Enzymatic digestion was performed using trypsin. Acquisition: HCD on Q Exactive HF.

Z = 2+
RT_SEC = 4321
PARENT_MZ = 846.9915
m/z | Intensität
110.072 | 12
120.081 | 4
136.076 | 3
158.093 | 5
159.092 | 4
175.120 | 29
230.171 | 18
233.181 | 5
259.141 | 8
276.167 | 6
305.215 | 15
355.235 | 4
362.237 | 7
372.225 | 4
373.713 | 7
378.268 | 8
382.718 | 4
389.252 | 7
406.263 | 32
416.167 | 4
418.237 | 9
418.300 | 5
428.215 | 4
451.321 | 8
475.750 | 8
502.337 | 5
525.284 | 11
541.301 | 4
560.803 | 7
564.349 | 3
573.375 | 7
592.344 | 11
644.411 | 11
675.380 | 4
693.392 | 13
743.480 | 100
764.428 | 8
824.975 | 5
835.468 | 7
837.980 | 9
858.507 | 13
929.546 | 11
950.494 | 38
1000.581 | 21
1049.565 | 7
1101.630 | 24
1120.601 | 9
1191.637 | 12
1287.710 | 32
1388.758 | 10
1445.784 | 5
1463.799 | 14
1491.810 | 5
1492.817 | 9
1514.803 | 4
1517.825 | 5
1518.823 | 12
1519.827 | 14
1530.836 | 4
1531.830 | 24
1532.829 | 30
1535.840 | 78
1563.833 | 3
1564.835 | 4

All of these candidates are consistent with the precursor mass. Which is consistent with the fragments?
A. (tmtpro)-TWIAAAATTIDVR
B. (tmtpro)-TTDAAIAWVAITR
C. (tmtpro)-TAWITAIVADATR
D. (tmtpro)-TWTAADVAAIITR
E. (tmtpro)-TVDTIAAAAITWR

(tmtpro)-TWTAADVAAIITR, listed as D. b and y ions that find a matching peak: 6 for A, 8 for B, 5 for C, 21 for D and 4 for E.

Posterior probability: 99%
Fragment assignments: y(1)-17 = 158.093, immonium W = 159.092, y(1) = 175.120, y(2)-17 = 259.141, y(2) = 276.167, whole tag = 305.215, int VAAI = 355.235, y(3)-17 = 372.225, a(1) = 378.268, y(3) = 389.252, b(1) = 406.263, y(4) = 502.337, a(2) = 564.349, y(5) = 573.375, b(2) = 592.344, y(6) = 644.411, b(3)-18 = 675.380, b(3) = 693.392, y(7) = 743.480, b(4) = 764.428, b(5) = 835.468, prec-18^2 = 837.980, y(8) = 858.507, y(9) = 929.546, b(6) = 950.494, y(10) = 1000.581, b(7) = 1049.565, y(11) = 1101.630, b(8) = 1120.601, b(9) = 1191.637, y(12) = 1287.710